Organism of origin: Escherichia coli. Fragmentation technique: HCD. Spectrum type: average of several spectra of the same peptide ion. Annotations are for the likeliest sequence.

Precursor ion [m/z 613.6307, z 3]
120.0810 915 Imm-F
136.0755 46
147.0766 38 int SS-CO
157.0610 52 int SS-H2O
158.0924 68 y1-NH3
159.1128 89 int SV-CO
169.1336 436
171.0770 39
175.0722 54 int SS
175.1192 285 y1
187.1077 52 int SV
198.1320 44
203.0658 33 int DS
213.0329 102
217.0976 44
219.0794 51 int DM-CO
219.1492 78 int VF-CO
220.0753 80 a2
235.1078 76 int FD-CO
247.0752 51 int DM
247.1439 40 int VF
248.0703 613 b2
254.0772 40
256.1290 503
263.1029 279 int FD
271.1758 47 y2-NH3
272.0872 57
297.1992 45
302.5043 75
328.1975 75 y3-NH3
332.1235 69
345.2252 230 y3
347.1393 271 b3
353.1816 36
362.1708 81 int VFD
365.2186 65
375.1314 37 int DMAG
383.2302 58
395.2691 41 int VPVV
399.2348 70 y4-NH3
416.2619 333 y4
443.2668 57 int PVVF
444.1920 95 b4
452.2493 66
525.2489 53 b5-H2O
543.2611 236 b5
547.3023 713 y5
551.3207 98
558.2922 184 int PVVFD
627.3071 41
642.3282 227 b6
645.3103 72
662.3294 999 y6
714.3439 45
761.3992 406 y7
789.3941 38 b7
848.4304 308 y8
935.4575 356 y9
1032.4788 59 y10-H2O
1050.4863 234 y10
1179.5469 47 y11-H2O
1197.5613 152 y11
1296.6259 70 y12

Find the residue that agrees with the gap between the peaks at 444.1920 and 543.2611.
Taking the difference yields 99.0691, in agreement with valine (V), residue mass 99.0684.

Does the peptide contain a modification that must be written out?
Yes, it carries carbamidomethylation on C2.

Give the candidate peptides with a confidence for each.
SC[Carbamidomethyl]VPVVFDSSVDMAGLR
ID confidence: 0.99

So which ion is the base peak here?
Peak at m/z 662.3294, assigned y6: the last 6 residues (DMAGLR), charge 1+.

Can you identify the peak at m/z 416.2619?
Identity of m/z 416.2619: y4 - the last 4 residues (AGLR), charge 1+.

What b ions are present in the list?
b2, b3, b4, b5, b6 and b7.

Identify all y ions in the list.
y1, y3, y4, y5, y6, y7, y8, y9, y10, y11 and y12.